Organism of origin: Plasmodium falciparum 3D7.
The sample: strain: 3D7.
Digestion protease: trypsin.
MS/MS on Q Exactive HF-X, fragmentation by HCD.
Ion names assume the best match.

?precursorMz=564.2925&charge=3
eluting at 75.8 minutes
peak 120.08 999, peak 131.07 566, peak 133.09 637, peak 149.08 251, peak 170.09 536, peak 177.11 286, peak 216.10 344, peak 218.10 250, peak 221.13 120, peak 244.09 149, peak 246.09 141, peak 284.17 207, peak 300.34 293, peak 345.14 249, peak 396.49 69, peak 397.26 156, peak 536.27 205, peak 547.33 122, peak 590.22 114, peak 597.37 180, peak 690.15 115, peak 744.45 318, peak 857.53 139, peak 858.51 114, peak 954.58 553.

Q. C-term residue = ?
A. K, that is, lysine.

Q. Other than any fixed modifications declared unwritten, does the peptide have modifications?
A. No.

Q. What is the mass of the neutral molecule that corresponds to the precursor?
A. 1689.856 Da; that is (m/z − 1.00728) times 3.

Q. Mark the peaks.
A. 284.17: y2 | 397.26: y3 | 597.37: y5 | 744.45: y6 | 857.53: y7 | 954.58: y8 | 246.09: b2 | 590.22: b5 | 218.10: a2 | 216.10: internal TN | 244.09: internal NE | 345.14: internal TNE | 120.08: imm F

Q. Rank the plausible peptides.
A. NMTNEFPLFTVLHK (confident, 99%)

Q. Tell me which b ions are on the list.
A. b2 and b5.

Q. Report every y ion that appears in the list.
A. y2, y3, y5, y6, y7 and y8.

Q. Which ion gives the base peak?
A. m/z: 120.08 | Ion: imm F | Description: the immonium ion of phenylalanine

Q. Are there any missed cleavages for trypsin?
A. No missed sites.